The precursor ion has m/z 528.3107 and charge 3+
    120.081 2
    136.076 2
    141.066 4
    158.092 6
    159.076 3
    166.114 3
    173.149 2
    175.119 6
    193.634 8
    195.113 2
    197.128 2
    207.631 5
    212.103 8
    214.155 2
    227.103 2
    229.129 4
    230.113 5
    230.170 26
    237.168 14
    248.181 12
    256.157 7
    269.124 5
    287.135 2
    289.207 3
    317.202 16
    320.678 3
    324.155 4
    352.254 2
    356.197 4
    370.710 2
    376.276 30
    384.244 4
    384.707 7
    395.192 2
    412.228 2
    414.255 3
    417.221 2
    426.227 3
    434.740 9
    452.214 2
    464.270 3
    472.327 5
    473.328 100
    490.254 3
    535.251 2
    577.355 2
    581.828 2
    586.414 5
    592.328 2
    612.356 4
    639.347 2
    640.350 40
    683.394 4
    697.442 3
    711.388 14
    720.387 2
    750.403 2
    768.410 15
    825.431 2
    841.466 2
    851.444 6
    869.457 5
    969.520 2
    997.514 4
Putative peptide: (+229.16)-SPPEAGTQLPK(+229.16)
Conf.: 99%
Chemical formula: C65[13C]8H121N15[15N]2O21 | Theoretical neutral mass: 1581.9132 Da | Mass error: -1.8 ppm | Bonds covered: 9 of 10 | Protein: Protein GPR107 (GPR107, Q5VW38) | Position in protein: 134-144 | Order not shown by the fragments: P3-E4
Peaks accounted for: y2+ (473.328) | b4+ (640.350) | y1+ (376.276) | cleaved tag (230.170) | b1+ (317.202) | b6+ (768.410) | b5+ (711.388) | y2++ (237.168) | internal TQ-H2O (212.103) | b7-H2O+ (851.444) | y3+ (586.414) | internal GTQ-H2O (269.124) | internal TQ (230.113) | b7+ (869.457) | b8+ (997.514) | a4+ (612.356) | internal GT-H2O (141.066) | internal PPE (324.155) | a5+ (683.394) | b2+ (414.255) | y4-NH3+ (697.442) | internal GT (159.076) | a1+ (289.207) | internal PPEA (395.192) | internal PPEAG (452.214) | a7+ (841.466) | internal GTQ (287.135) | a8+ (969.520) | b6-H2O+ (750.403) | internal PP (195.113) | internal PE (227.103)

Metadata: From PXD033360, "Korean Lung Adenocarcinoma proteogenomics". Source species: Homo sapiens. The sample: material: lung tissue; clinical group: never-smoker lung adenocarcinoma without EGFR or ALK alteration; extract: tryptic peptides, high-pH reversed-phase fraction, global proteome; fraction: 10. Digested with trypsin. The spectra come from Q Exactive, and fragmentation was by HCD.